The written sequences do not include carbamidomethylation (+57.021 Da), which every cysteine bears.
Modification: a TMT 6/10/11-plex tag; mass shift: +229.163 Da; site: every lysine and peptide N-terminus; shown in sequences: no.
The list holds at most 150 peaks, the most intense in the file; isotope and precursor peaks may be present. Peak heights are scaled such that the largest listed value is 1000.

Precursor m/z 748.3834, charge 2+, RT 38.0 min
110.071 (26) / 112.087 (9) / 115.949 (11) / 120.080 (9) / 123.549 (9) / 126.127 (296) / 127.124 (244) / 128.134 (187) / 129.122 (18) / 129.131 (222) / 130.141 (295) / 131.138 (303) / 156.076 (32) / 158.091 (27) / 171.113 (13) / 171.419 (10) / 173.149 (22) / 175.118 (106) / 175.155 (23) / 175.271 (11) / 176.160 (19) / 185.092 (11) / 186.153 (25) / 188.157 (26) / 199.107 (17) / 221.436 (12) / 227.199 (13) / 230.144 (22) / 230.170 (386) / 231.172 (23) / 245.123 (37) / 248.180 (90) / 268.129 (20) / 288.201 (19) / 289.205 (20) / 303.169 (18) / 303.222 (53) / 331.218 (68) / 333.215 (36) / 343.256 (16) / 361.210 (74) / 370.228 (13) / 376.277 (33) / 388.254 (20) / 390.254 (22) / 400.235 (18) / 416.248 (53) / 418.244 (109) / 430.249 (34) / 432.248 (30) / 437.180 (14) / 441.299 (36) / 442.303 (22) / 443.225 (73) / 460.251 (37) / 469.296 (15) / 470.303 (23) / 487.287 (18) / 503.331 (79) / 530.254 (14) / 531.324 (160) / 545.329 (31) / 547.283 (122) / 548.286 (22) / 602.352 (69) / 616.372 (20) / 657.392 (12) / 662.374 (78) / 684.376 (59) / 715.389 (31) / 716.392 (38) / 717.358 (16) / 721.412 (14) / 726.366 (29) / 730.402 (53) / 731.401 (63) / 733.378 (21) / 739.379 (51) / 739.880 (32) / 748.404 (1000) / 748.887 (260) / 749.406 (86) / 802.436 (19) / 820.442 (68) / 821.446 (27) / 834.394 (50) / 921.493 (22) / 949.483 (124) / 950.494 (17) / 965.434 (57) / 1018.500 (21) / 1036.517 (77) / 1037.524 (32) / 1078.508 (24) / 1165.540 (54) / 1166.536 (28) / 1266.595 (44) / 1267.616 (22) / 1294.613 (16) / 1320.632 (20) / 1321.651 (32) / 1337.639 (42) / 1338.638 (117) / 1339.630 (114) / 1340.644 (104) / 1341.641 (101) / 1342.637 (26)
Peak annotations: 175.118 [y(1) +R] | 460.251 [y(4) +PTS] | 547.283 [y(5) +S] | 834.394 [y(8) +SAE] | 965.434 [y(9) +M] | 1078.508 [y(10) +L] | 1165.540 [y(11) +S] | 331.218 [b(1) +T] | 662.374 [b(4) +SLM] | 820.442 [b(6) +SA] | 949.483 [b(7) +E] | 1036.517 [b(8) +S] | 1321.651 [b(11) +PTS] | 158.091 [y(1)-NH3] | 245.123 [y(2)-NH3] | 443.225 [y(4)-NH3] | 530.254 [y(5)-NH3] | 400.235 [b(2)-H2O] | 731.401 [b(5)-H2O] | 802.436 [b(6)-H2O] | 1018.500 [b(8)-H2O] | 303.222 [a(1)] | 390.254 [a(2)] | 921.493 [a(7)] | 739.379 [precursor-H2O++] | 171.113 [internal-PT-CO] | 185.092 [internal-SP] | 199.107 [internal-PT] | 112.087 [immonium R-NH3] | 230.170 [cleaved tag] | 126.127 [reporter] | 127.124 [reporter] | 128.134 [reporter] | 129.131 [reporter] | 130.141 [reporter] | 131.138 [reporter] | 231.172 [cleaved tag iso1] | 548.286 [y(5) iso1] | 739.880 [precursor-H2O++ iso1] | 821.446 [b(6) iso1] | 950.494 [b(7) iso1] | 1037.524 [b(8) iso1] | 1166.536 [y(11) iso1]
Best hit: TSLMSAESPTSR [near certain, 99%]
Theoretical neutral mass: 1494.7551 Da; Explained intensity: 49%; Bond coverage: 8 of 11; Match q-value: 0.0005; Protein's organism: Mus musculus

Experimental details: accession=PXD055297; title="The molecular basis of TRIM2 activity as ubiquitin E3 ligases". Organisms in this study: Homo sapiens and Mus musculus. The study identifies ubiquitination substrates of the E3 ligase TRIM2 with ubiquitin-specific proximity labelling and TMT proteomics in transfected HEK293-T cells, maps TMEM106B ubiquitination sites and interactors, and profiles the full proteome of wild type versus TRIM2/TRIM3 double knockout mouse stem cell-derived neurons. The sample: method: TMT isobaric labelling, high pH reversed-phase fractionation, nanoLC-MS/MS DDA; fraction: fraction 10. The digestion used trypsin. Frag. method: HCD.